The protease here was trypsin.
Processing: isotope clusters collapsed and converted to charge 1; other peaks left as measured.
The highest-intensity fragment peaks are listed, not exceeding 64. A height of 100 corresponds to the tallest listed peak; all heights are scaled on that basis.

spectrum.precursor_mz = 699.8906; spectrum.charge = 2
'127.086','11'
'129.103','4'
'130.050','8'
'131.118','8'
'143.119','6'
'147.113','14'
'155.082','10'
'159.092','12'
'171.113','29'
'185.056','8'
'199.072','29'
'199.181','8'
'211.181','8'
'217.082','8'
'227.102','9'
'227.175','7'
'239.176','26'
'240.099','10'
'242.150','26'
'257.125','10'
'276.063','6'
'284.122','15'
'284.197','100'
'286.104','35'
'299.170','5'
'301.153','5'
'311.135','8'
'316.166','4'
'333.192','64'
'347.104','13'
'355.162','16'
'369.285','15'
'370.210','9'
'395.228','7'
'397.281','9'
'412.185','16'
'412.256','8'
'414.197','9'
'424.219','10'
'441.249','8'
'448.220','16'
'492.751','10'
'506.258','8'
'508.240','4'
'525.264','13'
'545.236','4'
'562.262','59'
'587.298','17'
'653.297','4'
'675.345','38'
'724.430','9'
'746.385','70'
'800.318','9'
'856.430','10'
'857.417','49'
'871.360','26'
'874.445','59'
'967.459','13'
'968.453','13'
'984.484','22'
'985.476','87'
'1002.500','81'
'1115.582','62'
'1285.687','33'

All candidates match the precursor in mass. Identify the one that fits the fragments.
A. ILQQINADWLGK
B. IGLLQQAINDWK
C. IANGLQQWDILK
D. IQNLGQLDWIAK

B (IGLLQQAINDWK).

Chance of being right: 99%
Fragment assignments: [(129.103, "y1-H2O"), (143.119, "a2"), (147.113, "y1"), (159.092, "immonium W"), (171.113, "b2"), (199.181, "int LL-CO"), (227.175, "int LL"), (242.150, "int LQ"), (257.125, "int QQ"), (284.197, "b3"), (299.170, "int AIN"), (316.166, "y2-NH3"), (333.192, "y2"), (369.285, "a4"), (370.210, "int LQQ"), (397.281, "b4"), (412.256, "int GLLQ"), (414.197, "int AIND"), (441.249, "int LQQA"), (448.220, "y3"), (492.751, "y8-H2O 2+"), (545.236, "y4-NH3"), (562.262, "y4"), (675.345, "y5"), (724.430, "b7"), (746.385, "y6"), (856.430, "y7-H2O"), (857.417, "y7-NH3"), (874.445, "y7"), (984.484, "y8-H2O"), (985.476, "y8-NH3"), (1002.500, "y8"), (1115.582, "y9"), (1285.687, "y11")]